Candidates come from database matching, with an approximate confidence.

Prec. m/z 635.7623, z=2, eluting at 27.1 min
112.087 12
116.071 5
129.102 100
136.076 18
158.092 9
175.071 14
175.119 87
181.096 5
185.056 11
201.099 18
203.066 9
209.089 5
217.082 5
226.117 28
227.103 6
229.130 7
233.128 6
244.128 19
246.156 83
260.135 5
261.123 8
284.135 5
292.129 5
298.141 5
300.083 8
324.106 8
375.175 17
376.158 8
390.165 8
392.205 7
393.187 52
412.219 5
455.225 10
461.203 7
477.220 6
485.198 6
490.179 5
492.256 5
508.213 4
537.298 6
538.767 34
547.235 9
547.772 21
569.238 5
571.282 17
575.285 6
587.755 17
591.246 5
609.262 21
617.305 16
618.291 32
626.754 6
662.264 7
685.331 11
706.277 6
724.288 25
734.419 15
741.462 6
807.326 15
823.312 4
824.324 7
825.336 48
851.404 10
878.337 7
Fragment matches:
175.119 → y(1)
393.187 → y(2)
825.336 → y(6)
724.288 → y(5)
609.262 → y(4)
375.175 → y(2)-H2O
807.326 → y(6)-H2O
175.071 → a(2)
112.087 → R-NH3 immonium
185.056 → b(2)-H2O
158.092 → y(1)-NH3
547.235 → b(5)
203.066 → b(2)
300.083 → b(3)-H2O
376.158 → y(2)-NH3
878.337 → b(8)
662.264 → b(6)
477.220 → y(7)²⁺
706.277 → y(5)-H2O
626.754 → parent-H2O²⁺
569.238 → y(9)-H2O²⁺
591.246 → y(4)-H2O
508.213 → y(3)
Candidate: DSDKTDTDW[+31.9898]R
Reliability: fairly high
Calculated monoisotopic mass: 1269.5109 Da
Precursor error: -0.7 ppm
Share of listed intensity explained: 40%
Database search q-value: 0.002
Protein match: Eukaryotic translation initiation factor 4B (EIF4B, P23588)
Taxon: Homo sapiens
Neutral mass: 1269.510 Da
Stretches of unproven order: D1-S2

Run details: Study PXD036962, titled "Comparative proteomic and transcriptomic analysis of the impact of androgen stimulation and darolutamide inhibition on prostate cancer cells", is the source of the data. The sample was sourced from Homo sapiens. Protein digestion was performed with trypsin. Precursors were fragmented using HCD; instrument: Q Exactive Plus.